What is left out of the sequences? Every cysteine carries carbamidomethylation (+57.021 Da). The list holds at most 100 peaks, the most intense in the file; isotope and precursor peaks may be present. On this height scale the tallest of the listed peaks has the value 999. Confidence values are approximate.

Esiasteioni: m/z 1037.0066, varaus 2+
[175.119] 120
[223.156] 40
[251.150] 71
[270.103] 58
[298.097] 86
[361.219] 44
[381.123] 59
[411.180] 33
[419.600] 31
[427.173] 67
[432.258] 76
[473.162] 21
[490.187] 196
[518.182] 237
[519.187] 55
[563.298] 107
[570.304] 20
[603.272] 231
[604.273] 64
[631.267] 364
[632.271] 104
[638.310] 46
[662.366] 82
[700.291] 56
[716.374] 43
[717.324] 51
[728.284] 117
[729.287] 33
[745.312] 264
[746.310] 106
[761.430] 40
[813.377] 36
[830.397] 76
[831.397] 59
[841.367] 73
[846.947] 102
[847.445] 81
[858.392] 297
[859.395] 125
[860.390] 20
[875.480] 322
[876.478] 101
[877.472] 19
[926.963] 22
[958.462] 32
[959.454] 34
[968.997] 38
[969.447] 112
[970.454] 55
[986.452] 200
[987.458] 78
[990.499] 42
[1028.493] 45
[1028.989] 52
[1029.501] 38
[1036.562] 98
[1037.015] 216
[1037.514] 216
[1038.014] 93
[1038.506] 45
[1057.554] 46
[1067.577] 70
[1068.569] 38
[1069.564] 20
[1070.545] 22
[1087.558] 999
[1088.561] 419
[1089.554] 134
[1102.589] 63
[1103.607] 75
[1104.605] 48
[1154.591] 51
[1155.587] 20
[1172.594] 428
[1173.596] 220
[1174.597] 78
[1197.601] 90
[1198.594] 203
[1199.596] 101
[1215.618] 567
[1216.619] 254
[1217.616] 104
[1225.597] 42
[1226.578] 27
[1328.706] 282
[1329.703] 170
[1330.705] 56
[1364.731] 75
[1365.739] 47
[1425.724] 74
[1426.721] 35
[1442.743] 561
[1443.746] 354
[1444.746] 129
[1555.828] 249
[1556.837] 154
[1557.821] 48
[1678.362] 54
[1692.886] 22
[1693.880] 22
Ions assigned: [(175.119, "y1"), (223.156, "internal-HL-CO"), (251.150, "internal-HL"), (270.103, "internal-CH-CO"), (298.097, "internal-CH"), (361.219, "y3"), (381.123, "b3"), (411.180, "internal-CHL"), (432.258, "y4"), (490.187, "a4"), (518.182, "b4"), (519.187, "b4 isotope"), (563.298, "y5"), (603.272, "a5"), (604.273, "a5 isotope"), (631.267, "b5"), (632.271, "b5 isotope"), (662.366, "y6"), (728.284, "b6-NH3"), (729.287, "b6-NH3 isotope"), (745.312, "b6"), (746.310, "b6 isotope"), (761.430, "y7"), (830.397, "a7"), (831.397, "a7 isotope"), (841.367, "b7-NH3"), (846.947, "y15 2+"), (847.445, "y15 2+ isotope"), (858.392, "b7"), (859.395, "b7 isotope"), (875.480, "y8"), (876.478, "y8 isotope"), (926.963, "y16 2+"), (958.462, "a8"), (986.452, "b8"), (987.458, "b8 isotope"), (990.499, "y9"), (1028.493, "precursor-NH3 2+"), (1028.989, "precursor-NH3 2+ isotope"), (1087.558, "y10"), (1088.561, "y10 isotope"), (1197.601, "y11-H2O"), (1198.594, "y11-NH3"), (1199.596, "y11-NH3 isotope"), (1215.618, "y11"), (1216.619, "y11 isotope"), (1217.616, "y11 2nd isotope"), (1328.706, "y12"), (1329.703, "y12 isotope"), (1330.705, "y12 2nd isotope"), (1425.724, "y13-NH3"), (1426.721, "y13-NH3 isotope"), (1442.743, "y13"), (1443.746, "y13 isotope"), (1444.746, "y13 2nd isotope"), (1555.828, "y14"), (1556.837, "y14 isotope"), (1692.886, "y15"), (1693.880, "y15 isotope")]
Plausible peptides:
  GYCHLNIQPDNVVMASVR (0.99)
Molecular formula: C88H141N27O27S2 | Monoisotopic mass: 2071.9932 Da | Precursor error: +2.6 ppm | Matched intensity: 76% | Bonds covered: 15 of 17 | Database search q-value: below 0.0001 | Protein: Protein Obscurin (Obsc, A8DYP0) | Location: 4013-4030 | Organism: Drosophila melanogaster | Precursor neutral mass: 2071.999 Da | Order not fixed by the main ion series: G1-Y2, S16-V17

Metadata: The sample analysed here came from Drosophila melanogaster. Recorded for this sample: material: flight muscle. Protein digestion was performed with trypsin. The instrument in this experiment was Q Exactive HF; ions were fragmented by HCD.